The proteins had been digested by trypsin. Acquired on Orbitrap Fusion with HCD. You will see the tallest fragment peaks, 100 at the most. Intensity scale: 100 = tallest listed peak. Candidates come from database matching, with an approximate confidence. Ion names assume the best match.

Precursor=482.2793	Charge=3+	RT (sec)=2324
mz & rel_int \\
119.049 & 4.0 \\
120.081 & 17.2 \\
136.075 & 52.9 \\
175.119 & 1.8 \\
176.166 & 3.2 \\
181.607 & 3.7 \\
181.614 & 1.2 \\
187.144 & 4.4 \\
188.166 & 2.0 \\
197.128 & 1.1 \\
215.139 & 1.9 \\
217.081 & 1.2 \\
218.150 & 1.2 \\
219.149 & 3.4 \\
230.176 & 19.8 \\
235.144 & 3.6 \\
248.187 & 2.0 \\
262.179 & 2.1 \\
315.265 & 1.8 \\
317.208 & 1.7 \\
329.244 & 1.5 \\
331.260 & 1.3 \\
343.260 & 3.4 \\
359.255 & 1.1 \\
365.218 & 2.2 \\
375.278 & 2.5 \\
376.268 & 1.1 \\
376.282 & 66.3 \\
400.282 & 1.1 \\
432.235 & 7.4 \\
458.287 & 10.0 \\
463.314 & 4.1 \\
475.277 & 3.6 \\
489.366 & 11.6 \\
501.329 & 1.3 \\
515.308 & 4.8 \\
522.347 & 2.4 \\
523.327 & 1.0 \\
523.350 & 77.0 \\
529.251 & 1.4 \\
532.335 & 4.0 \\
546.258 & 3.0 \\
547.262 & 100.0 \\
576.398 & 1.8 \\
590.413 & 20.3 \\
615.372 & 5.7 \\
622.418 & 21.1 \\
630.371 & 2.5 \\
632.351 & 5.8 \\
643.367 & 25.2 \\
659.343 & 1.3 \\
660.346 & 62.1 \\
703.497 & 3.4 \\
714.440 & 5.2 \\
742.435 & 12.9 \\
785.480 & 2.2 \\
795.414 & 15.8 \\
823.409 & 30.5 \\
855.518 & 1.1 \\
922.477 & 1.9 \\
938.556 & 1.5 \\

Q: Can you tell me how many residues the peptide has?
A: Residues: 8.

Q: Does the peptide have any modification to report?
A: Yes, the peptide has a TMT 6/10/11-plex tag on the N-terminus and a TMT 6/10/11-plex tag on K8.

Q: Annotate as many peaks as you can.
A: [(376.282, "y1+"), (523.350, "y2+"), (262.179, "y2++"), (622.418, "y3+"), (785.480, "y4+"), (317.208, "b1+"), (432.235, "b2+"), (547.262, "b3+"), (660.346, "b4+"), (823.409, "b5+"), (922.477, "b6+"), (359.255, "y1-NH3+"), (529.251, "b3-H2O+"), (632.351, "a4+"), (795.414, "a5+"), (120.081, "immonium F"), (136.075, "immonium Y")]

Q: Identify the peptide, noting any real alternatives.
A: [+229.1629]-SDDLYVFK[+229.1629] [confident, 99%]